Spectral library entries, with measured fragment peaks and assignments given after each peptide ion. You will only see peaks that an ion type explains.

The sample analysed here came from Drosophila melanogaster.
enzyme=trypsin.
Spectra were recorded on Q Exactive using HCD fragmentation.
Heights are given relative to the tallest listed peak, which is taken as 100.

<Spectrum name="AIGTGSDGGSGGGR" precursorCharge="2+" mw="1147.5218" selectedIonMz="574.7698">
<mz>157.1333 158.0922 175.1188 185.1286 242.1494 433.2205 547.2560 662.2846 749.3185 806.3344 946.4093 964.3997</mz>
<int>100 22 80 30 16 12 82 25 23 31 14 47</int>
<assignment>"a2" "y1-17" "y1" "b2" "b3" "y5" "y7" "y8" "y9" "y10" "y12-18" "y12"</assignment>
</Spectrum>
Posterior probability: 99%

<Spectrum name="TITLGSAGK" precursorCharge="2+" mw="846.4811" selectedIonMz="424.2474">
<mz>101.0714 129.0661 129.1024 130.0865 147.1128 186.1237 187.1441 197.1292 204.1345 215.1390 258.1451 275.1712 362.2033 401.2133 419.2244 532.3072 633.3596</mz>
<int>15 11 28 15 23 7 100 5 16 18 7 11 6 3 17 6 11</int>
<assignment>"internal-AG-28" "internal-AG" "y1-18" "y1-17" "y1" "y2-18" "a2" "b2-18" "y2" "b2" "y3-17" "y3" "y4" "y5-18" "y5" "y6" "y7"</assignment>
</Spectrum>
Posterior probability: 99%

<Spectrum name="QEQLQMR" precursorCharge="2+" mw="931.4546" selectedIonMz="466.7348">
<mz>101.0714 102.0555 158.0925 175.1191 230.1134 240.0979 241.0815 242.1499 258.1084 289.1335 306.1591 368.1559 369.1407 417.1917 434.2183 457.7289 547.3026 658.3398 675.3610 804.4029</mz>
<int>85 12 46 100 19 75 46 23 22 33 61 22 44 41 74 16 74 44 71 24</int>
<assignment>"a1" "immonium E" "y1-17" "y1" "a2" "b2-18" "b2-17" "internal-QL" "b2" "y2-17" "y2" "b3-18" "b3-17" "y3-17" "y3" "prec-18^2" "y4" "y5-17" "y5" "y6"</assignment>
</Spectrum>
Posterior probability: 99%